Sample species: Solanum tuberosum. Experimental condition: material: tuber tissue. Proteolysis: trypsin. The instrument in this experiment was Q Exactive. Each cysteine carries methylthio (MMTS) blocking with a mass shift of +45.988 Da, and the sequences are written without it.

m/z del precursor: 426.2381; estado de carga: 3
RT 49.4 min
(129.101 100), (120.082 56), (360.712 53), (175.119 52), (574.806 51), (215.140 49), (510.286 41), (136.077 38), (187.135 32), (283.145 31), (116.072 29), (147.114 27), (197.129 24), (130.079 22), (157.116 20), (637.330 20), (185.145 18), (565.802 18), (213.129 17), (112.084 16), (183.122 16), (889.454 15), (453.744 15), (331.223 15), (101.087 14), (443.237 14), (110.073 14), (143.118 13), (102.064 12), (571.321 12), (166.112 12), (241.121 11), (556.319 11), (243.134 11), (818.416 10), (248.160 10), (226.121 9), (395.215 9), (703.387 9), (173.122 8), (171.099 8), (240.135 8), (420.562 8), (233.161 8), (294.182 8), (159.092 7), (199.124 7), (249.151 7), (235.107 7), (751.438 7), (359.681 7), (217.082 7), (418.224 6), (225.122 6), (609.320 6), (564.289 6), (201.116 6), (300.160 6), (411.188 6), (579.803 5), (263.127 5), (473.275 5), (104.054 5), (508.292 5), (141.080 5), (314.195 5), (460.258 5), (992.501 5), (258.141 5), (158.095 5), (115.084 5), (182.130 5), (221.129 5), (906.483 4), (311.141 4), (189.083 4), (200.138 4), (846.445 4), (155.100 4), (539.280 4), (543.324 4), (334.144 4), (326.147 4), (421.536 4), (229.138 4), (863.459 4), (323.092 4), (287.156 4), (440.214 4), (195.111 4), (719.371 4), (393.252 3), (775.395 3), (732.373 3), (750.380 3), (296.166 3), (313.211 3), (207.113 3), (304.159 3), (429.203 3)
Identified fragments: 120.082 immonium F | 158.095 y1-NH3 | 166.112 y2²⁺ | 175.119 y1 | 240.135 b2-H2O | 241.121 b2-NH3 | 258.141 b2 | 313.211 y2-H2O | 314.195 y2-NH3 | 331.223 y2 | 360.712 y5²⁺ | 418.224 y6²⁺ | 420.562 prec-NH3³⁺ | 443.237 y3-NH3 | 453.744 y7²⁺ | 460.258 y3 | 510.286 y8²⁺ | 539.280 b5-H2O | 556.319 y4-NH3 | 565.802 y9-H2O²⁺ | 574.806 y9²⁺ | 703.387 y5-NH3 | 818.416 y6-NH3 | 889.454 y7-NH3 | 906.483 y7
Putative peptide: KEIADFIERR
Confidence in the match: confident, 99%
Modifications: none | Calculated mass: 1275.6935 Da | Precursor error: -0.8 ppm | Share of listed intensity explained: 35% | Backbone bonds with an ion: 8 of 9 | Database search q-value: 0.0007 | Source protein: Aminotransferase class I/classII large domain-containing protein (KY290_000238, A0ABQ7WIR2) | Position in protein: 114-123 | Organism: Solanum tuberosum | Neutral mass: 1275.692 Da